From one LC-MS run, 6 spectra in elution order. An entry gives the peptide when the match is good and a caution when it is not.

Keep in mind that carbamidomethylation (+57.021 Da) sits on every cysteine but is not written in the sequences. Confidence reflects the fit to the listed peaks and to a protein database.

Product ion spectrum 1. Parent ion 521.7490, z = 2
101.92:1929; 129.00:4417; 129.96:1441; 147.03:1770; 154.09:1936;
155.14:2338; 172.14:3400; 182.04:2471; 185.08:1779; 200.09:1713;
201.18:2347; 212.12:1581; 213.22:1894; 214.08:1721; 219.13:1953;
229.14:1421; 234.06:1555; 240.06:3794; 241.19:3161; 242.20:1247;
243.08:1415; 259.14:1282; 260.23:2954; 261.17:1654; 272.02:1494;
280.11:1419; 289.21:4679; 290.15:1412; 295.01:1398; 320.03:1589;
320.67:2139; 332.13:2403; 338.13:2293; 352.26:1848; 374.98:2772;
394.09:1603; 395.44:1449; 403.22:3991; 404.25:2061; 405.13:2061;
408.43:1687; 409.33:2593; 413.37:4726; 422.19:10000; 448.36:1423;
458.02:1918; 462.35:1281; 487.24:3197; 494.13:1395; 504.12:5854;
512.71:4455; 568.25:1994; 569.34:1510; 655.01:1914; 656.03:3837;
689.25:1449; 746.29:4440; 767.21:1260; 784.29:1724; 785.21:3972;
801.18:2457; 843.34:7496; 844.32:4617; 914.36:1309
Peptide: unassigned
Observed mass: 1041.483 Da

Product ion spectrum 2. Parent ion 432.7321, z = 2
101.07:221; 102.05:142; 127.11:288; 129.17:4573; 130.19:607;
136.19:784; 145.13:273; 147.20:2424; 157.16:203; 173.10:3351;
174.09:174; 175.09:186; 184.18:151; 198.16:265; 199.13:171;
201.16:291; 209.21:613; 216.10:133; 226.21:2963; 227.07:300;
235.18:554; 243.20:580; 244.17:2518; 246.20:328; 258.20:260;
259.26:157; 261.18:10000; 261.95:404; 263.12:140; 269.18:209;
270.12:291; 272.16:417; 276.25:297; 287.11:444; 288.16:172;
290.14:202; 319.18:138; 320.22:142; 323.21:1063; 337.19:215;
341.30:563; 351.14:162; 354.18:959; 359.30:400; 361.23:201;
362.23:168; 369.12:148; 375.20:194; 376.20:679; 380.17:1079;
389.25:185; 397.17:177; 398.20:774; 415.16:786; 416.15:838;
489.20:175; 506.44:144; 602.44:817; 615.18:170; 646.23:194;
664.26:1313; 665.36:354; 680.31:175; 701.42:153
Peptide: YVINMPK
Assignment confidence: less likely
Other candidates: FLNASANK - less likely
Observed mass: 863.450 Da
Peak identities under the best match:
* 129.17 = y1-18
* 226.21 = y2-18
* 244.17 = y2
* 147.20 = y1
* 602.44 = y5
* 376.20 = b3
* 235.18 = a2

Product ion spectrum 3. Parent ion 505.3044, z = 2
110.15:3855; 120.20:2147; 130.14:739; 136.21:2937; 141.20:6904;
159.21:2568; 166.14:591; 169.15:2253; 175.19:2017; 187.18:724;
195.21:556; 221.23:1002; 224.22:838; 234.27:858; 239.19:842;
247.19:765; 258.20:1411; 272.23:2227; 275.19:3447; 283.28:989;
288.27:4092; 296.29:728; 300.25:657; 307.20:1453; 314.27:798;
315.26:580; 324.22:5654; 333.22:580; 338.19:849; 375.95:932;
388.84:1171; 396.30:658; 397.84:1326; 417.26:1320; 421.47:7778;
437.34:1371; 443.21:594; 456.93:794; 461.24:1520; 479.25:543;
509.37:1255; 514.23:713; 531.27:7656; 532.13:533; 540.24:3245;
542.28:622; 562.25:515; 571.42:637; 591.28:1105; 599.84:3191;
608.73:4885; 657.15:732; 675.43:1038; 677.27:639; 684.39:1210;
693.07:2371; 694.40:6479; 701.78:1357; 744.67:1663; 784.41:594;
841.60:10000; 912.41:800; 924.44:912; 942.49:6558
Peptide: none found
Observed mass: 1008.594 Da

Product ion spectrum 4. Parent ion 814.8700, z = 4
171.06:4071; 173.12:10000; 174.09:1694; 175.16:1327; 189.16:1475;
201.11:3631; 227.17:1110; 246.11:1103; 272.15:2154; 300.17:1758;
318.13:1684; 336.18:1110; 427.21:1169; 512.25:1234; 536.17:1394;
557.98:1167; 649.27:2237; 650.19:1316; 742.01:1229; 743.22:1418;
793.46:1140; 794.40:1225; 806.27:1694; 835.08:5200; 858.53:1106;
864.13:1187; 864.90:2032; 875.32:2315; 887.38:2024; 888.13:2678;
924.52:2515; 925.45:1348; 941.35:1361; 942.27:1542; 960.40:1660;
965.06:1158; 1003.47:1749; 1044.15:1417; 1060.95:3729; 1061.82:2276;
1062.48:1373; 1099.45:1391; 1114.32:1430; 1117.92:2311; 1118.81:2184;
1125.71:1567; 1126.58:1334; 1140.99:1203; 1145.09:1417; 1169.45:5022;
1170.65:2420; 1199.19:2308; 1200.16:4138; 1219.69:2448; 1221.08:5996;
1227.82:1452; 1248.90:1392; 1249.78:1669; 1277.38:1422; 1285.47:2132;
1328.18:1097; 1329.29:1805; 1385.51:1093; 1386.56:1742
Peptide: not identified
Observed mass: 3255.451 Da

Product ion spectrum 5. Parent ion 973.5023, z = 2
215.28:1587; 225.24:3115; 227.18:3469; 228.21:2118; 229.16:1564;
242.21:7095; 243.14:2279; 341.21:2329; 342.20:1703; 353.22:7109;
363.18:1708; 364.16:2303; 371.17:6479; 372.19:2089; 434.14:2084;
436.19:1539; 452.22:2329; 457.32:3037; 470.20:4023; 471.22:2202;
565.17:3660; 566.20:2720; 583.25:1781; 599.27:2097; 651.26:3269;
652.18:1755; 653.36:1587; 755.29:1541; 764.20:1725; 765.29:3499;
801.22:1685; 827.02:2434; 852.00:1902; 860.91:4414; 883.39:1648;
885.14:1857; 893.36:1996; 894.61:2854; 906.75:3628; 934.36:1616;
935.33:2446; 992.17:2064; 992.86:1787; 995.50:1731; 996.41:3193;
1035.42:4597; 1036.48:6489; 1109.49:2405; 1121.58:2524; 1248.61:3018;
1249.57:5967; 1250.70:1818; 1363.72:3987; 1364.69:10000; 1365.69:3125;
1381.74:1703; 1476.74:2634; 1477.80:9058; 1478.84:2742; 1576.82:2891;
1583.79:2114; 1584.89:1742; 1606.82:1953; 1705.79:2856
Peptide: ELQVLDGANIQSIMASEK
Assignment confidence: highly likely
Other candidates: n/a
Share of listed intensity explained: 42%; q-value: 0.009; Observed mass: 1944.990 Da
Peak identities:
* 1364.69 = b13-17
* 353.22 = b3-18
* 1036.48 = b10-17
* 371.17 = b3
* 1035.42 = b10-18
* 470.20 = b4
* 1363.72 = y13 or b13-18
* 565.17 = y5
* 765.29 = y7
* 1365.69 = b13-17+i
* 1248.61 = y12
* 1476.74 = y14
* 452.22 = b4-18
* 243.14 = b2
* 1583.79 = b15
* 372.19 = b3+i
* 434.14 = y4
* 893.36 = y8
* 583.25 = b5
* 1584.89 = b15+i
* 363.18 = y3
* 1381.74 = b13
* 755.29 = b7

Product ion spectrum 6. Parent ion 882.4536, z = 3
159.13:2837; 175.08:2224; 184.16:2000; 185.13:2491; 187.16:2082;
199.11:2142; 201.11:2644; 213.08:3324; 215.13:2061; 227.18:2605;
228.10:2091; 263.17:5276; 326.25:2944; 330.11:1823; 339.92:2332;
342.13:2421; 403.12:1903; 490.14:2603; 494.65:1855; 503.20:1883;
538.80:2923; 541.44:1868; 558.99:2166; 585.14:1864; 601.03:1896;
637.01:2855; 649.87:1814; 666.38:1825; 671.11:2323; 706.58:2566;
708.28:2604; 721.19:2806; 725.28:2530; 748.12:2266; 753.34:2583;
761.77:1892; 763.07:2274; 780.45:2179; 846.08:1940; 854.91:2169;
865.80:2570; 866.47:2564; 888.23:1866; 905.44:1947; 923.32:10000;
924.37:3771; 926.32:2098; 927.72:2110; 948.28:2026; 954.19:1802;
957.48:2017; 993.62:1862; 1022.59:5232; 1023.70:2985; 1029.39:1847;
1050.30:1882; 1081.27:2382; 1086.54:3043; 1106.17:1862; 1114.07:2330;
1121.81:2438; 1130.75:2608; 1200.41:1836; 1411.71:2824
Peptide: VLLPLGCLSEAEELVVGSAAFGEER
Assignment confidence: almost certain
Other candidates: n/a
Share of listed intensity explained: 35%; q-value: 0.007; Observed mass: 2644.339 Da
Peak identities:
* 923.32 = y9
* 1022.59 = y10
* 924.37 = y9+i
* 213.08 = b2
* 1023.70 = y10+i
* 326.25 = b3
* 637.01 = y5
* 1411.71 = b13
* 708.28 = y6
* 490.14 = y4
* 753.34 = b7
* 706.58 = b13^2
* 866.47 = b8 or y8
* 185.13 = a2
* 763.07 = b14^2
* 175.08 = y1
* 905.44 = y9-18

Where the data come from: Species listed for the study: Homo sapiens and Human coronavirus OC43. The study maps the subcellular location of human proteins by immuno-capture of organelles and subcellular structures from HEK293 cells carrying CRISPR-introduced endogenous tags, followed by mass spectrometry. It also profiles how protein localization changes after infection with coronavirus OC43. A centrifugation-based nuclear/organelle/cytosol fractionation complements the immunoprecipitations. Experimental condition: strain: HEK293; material: cells. Digestion: trypsin. The spectra come from Orbitrap Fusion Lumos, and fragmentation was by HCD. Low-resolution MS/MS; allow 0.5 m/z on fragment masses.